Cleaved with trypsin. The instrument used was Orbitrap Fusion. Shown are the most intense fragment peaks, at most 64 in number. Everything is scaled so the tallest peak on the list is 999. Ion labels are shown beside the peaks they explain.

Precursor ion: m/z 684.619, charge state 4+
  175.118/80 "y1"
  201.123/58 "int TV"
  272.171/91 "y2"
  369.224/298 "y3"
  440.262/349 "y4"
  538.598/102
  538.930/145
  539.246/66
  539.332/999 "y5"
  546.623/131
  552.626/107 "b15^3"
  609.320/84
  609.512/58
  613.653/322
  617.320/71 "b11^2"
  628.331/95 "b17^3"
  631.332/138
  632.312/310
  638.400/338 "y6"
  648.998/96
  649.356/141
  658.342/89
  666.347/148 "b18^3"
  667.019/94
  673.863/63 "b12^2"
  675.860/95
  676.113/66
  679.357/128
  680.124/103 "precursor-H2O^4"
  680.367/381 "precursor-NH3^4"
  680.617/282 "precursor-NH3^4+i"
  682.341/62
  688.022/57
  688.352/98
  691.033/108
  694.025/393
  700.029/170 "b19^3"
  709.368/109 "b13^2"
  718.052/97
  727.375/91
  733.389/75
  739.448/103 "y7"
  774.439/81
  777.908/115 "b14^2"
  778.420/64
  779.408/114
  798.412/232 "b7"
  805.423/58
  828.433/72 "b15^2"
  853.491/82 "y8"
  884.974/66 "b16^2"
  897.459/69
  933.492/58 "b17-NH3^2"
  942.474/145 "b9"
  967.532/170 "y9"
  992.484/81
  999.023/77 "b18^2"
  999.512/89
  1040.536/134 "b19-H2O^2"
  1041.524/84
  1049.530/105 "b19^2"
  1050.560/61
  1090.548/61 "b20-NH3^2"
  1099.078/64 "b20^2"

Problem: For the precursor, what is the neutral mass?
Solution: 2734.447 Da. Working: subtract the proton mass 1.00728 from the m/z, then multiply by 4.

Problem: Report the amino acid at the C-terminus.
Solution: Arginine, written R.

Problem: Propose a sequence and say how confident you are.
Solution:
#1 IRVQGEDGSKYLAHTLNNTVVAPPR | secure, 99%